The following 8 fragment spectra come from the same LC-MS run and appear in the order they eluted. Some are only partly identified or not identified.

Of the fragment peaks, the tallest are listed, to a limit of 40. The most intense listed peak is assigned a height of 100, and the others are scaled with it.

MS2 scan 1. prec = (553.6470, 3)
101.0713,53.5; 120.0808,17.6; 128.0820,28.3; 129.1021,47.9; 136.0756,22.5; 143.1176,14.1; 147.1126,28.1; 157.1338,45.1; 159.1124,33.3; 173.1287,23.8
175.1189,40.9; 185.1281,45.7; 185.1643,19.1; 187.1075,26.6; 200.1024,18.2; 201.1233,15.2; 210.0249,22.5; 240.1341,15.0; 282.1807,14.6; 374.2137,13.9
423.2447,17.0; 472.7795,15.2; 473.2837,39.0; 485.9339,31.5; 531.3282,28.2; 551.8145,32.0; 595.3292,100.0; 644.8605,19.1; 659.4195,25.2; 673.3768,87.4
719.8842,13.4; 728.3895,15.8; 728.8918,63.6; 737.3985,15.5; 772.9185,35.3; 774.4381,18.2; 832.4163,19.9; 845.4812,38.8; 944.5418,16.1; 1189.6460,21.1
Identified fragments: y1 +R at 175.1189, y5 at 531.3282, y6 +K at 659.4195, y7 +D at 774.4381, y8 +A at 845.4812, y8++ at 423.2447, y9 +V at 944.5418, y9++ at 472.7795, y11++ +GT at 551.8145, y12 +S at 1189.6460, y12++ at 595.3292, y13++ +V at 644.8605, y14++ +G at 673.3768, y15++ +Q at 737.3985, y16++ +A at 772.9185, b2 +IA at 185.1281, y15-H2O++ at 728.3895, y15-NH3++ at 728.8918, a2 at 157.1338, VS-CO internal at 159.1124, TV-CO internal at 173.1287, VS internal at 187.1075, AQ internal at 200.1024, TV internal at 201.1233, immonium Q at 101.0713, y9++ 13C at 473.2837
ID: IAQGVSGTVADKGSVLR selected as M+1
Chance of being right: 99%

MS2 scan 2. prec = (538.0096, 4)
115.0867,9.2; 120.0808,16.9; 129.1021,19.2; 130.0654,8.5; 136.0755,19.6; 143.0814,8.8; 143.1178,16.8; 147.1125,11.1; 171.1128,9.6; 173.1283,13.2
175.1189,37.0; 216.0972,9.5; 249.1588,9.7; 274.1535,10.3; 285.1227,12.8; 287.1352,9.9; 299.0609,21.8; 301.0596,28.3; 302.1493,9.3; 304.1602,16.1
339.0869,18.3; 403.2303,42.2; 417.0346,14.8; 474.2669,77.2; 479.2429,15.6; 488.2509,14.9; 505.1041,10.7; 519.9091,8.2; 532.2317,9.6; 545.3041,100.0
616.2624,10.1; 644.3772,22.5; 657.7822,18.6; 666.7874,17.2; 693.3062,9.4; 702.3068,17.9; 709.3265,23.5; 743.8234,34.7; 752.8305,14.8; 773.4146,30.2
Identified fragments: y1 +R at 175.1189, y2 +E at 304.1602, y3 +V at 403.2303, y4 +A at 474.2669, y5 +A at 545.3041, y6 +V at 644.3772, b2 +SQ at 216.0972, b10++ at 616.2624, b11++ +T at 666.7874, b12++ +A at 702.3068, b13++ +T at 752.8305, y2-NH3 at 287.1352, b11-H2O++ at 657.7822, b12-H2O++ at 693.3062, b13-H2O++ at 743.8234, AA-CO internal at 115.0867, AA internal at 143.0814, VA-CO internal at 143.1178, VA internal at 171.1128, immonium F at 120.0808
ID: SQEHEKESFETATVAAVER selected as M+1
Chance of being right: 99%

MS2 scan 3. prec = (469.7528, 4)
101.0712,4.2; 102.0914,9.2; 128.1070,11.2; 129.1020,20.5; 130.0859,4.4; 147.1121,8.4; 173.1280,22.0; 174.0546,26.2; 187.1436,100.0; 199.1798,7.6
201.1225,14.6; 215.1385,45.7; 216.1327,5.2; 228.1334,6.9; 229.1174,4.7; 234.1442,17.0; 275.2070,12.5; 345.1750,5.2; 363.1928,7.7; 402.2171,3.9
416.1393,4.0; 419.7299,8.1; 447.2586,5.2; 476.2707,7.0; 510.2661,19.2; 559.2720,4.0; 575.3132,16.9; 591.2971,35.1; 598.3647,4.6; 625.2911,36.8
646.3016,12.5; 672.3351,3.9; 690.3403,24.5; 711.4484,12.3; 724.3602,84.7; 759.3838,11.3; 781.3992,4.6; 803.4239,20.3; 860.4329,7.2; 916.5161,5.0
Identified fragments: y1 +K at 147.1121, y2 +K at 275.2070, y4 +GD at 447.2586, y6 +GA at 575.3132, y7 +D at 690.3403, y8 +L at 803.4239, y8++ at 402.2171, y9 +I at 916.5161, y15++ at 781.3992, b2 +VT at 201.1225, b7 at 759.3838, y1-H2O at 129.1020, y1-NH3 at 130.0859, y7-H2O at 672.3351, a2 at 173.1280
ID: VTISKDDSIILDGAGDKK selected as M+1
Chance of being right: 90%

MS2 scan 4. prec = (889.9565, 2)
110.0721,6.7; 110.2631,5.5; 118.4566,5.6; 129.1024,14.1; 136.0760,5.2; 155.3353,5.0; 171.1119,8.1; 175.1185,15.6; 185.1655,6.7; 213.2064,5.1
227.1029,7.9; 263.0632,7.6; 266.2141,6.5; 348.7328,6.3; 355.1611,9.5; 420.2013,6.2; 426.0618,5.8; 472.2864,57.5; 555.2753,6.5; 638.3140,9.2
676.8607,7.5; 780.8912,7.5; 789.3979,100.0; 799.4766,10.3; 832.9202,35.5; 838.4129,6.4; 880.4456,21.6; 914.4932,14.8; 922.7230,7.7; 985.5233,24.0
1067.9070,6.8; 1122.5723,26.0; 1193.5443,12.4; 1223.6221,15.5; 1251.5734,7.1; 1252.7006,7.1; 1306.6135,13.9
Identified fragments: y1 +R at 175.1185, y4 +PSL at 472.2864, y7 +DVI at 799.4766, y8 +D at 914.4932, y9 +A at 985.5233, y10 +H at 1122.5723, y11 +T at 1223.6221, y14++ +PEQ at 789.3979, y15++ +S at 832.9202, b5 at 555.2753, b11 at 1193.5443, b12 +I at 1306.6135, y14-NH3++ at 780.8912, b6-H2O at 638.3140, precursor-H2O++ at 880.4456, PE internal at 227.1029, PEQ internal at 355.1611, immonium H at 110.0721
ID: LSPEQTHADDVIPSLR selected as M+1
Chance of being right: 99%

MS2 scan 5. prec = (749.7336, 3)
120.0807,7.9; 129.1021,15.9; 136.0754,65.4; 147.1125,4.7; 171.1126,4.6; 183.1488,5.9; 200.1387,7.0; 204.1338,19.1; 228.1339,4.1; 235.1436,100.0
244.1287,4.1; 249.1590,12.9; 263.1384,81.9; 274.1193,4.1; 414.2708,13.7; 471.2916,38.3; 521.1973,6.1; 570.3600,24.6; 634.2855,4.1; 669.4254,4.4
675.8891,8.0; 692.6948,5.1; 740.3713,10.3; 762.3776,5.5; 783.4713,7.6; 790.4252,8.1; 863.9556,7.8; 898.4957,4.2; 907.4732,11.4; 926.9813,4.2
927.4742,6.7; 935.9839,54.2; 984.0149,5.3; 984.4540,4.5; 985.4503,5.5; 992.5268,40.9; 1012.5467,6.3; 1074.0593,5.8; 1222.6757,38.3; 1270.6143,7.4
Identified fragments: y1 +K at 147.1125, y2 +G at 204.1338, y4 +PI at 414.2708, y5 +G at 471.2916, y6 +V at 570.3600, y7 +V at 669.4254, y8 +N at 783.4713, y9 +D at 898.4957, y10 +N at 1012.5467, y12 +PI at 1222.6757, y13++ +K at 675.8891, y15++ +ND at 790.4252, y16++ +F at 863.9556, y17++ +S at 907.4732, y18++ +G at 935.9839, y19++ +I at 992.5268, y20++ +Y at 1074.0593, b2 +VY at 263.1384, y1-H2O at 129.1021, y18-H2O++ at 926.9813, y18-NH3++ at 927.4742, y19-NH3++ at 984.0149, a2 at 235.1436, IG internal at 171.1126, IN-CO internal at 200.1387, IN internal at 228.1339, DK internal at 244.1287, immonium F at 120.0807, immonium Y at 136.0754
ID: VYIGSFNDKPINDNVVGPIGK selected as M+1
Chance of being right: 99%

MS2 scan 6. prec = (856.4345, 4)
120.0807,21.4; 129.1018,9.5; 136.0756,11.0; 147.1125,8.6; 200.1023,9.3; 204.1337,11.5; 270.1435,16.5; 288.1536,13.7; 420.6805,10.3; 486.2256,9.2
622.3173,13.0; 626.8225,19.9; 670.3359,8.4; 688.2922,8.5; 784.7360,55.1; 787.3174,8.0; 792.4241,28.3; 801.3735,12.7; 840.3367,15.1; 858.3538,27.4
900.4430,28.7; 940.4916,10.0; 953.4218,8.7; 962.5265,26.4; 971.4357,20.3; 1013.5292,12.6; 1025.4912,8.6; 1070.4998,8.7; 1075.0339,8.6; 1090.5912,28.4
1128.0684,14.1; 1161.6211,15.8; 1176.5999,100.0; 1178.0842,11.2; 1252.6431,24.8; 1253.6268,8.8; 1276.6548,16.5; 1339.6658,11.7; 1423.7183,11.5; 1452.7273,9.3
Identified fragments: y1 +K at 147.1125, y2 +G at 204.1337, y8 at 940.4916, y11 +PSQ at 1252.6431, y11++ at 626.8225, y12 +S at 1339.6658, y12++ at 670.3359, y21++ at 1128.0684, y22++ +P at 1176.5999, y22+++ at 784.7360, b2 +AQ at 200.1023, b8 at 787.3174, b9 +A at 858.3538, b10 +I at 971.4357, b11 +V at 1070.4998, y1-H2O at 129.1018, b9-H2O at 840.3367, b10-H2O at 953.4218, immonium F at 120.0807
ID: AQQDAEGSAIVPPFSGSDLVLSPSQWNSHIVGK selected as M+1
Chance of being right: 90%

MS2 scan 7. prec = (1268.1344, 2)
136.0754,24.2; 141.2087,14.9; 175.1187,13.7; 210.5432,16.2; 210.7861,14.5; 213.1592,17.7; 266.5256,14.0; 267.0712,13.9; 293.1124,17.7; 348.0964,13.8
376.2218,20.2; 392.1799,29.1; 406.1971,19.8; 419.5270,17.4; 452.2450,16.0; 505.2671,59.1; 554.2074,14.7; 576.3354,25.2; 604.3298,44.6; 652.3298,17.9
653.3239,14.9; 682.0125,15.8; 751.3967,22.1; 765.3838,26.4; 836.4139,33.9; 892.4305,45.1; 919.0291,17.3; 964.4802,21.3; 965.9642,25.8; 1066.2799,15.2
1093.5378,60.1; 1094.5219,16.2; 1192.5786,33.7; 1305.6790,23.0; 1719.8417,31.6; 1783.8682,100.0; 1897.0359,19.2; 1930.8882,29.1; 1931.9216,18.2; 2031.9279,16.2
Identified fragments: y4 at 452.2450, y8 at 765.3838, y9 +A at 836.4139, y10 +Q at 964.4802, y11 +E at 1093.5378, y12 +V at 1192.5786, y13 +L at 1305.6790, y17 at 1783.8682, y17++ at 892.4305, y18 +F at 1930.8882, y18++ at 965.9642, b2 +VL at 213.1592, b3 +Y at 376.2218, b4 +E at 505.2671, b5 +V at 604.3298, b6 +F at 751.3967, a5 at 576.3354, YE internal at 293.1124, YEV internal at 392.1799, LYE internal at 406.1971, immonium Y at 136.0754
ID: VLYEVFPM(ox)SFLVEQAGGQAFTGK selected as M+1
Chance of being right: 98%

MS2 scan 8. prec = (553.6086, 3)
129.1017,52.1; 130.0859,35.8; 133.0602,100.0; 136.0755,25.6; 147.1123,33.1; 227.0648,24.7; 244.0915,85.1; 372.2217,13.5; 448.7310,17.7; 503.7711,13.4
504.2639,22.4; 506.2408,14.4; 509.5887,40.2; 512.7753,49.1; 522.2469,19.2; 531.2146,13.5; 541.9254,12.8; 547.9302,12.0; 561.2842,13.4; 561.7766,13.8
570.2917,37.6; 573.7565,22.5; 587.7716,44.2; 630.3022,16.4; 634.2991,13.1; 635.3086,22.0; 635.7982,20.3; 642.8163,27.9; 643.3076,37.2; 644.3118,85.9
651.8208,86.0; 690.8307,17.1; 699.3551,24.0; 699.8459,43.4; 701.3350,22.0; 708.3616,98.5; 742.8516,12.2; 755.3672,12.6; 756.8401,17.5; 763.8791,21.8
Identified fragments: y1 +K at 147.1123, y3 +PQ at 372.2217, y9++ at 570.2917, y10++ +Y at 651.8208, y11++ +I at 708.3616, b2 +DQ at 244.0915, y1-H2O at 129.1017, y1-NH3 at 130.0859, y9-H2O++ at 561.2842, y9-NH3++ at 561.7766, y10-H2O++ at 642.8163, y10-NH3++ at 643.3076, y11-H2O++ at 699.3551, y11-NH3++ at 699.8459, y12-NH3++ at 763.8791, b2-NH3 at 227.0648, precursor-NH3+++ at 547.9302, immonium Y at 136.0755
ID: DQIYDIFQLLPQK with a calcium ion in place of two protons (+37.947 Da); the site is not settled
Chance of being right: 40%

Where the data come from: The sample is from Marchantia polymorpha. Sample details: run type: fraction series; material: thallus with rhizoids; pooled conditions: Tak-1, Tak-2, Mpfer-1, Mpmri-1; extract: strong cation exchange fractionation; fraction: SCX fraction 7. The digest was prepared with trypsin. Mass spectrometer: Q Exactive Plus. Fragmentation method: HCD.